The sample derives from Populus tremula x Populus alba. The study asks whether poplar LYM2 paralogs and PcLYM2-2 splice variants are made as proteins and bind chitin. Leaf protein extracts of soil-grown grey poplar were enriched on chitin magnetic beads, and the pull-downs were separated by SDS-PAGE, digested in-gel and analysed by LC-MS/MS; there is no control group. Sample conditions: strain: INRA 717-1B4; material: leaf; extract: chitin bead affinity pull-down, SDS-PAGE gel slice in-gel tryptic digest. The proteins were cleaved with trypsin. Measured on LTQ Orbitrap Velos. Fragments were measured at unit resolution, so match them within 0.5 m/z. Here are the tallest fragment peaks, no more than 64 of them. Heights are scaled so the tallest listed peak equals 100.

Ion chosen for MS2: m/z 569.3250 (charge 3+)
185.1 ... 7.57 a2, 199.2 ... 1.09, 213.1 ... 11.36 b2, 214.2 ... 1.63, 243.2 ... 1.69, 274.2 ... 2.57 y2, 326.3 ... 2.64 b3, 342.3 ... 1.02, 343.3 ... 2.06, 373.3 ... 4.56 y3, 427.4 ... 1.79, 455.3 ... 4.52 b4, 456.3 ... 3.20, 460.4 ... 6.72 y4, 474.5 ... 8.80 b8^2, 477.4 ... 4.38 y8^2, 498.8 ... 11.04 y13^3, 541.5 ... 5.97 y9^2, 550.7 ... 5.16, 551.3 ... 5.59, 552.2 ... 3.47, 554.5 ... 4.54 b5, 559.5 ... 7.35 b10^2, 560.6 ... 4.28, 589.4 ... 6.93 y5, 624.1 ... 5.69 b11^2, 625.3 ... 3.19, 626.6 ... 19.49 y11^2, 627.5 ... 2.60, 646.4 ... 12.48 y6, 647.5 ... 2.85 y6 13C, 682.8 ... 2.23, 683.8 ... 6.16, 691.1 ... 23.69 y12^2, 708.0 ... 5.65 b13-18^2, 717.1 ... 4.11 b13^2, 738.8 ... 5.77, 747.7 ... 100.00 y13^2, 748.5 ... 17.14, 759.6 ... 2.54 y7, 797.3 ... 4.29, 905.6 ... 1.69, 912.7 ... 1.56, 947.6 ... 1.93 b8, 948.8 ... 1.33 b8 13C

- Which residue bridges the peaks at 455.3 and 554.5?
  gap=99.2; residue=valine (V); residue mass=99.1

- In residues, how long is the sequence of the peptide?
  Peptide length = 15 residues.

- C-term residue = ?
  Arginine, i.e. R.

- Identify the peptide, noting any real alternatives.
  1. LVLEVAQH(cam)LGESVVR	high, 90%

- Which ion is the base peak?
  For m/z 747.7, the assignment is y13^2: the last 13 residues (LEVAQHLGESVVR), charge 2+.

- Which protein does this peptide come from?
  ATP synthase subunit beta (POPTR_008G126600, B9HJ80, Populus trichocarpa), residues 122 to 136 (other genes whose proteins hold it: 4).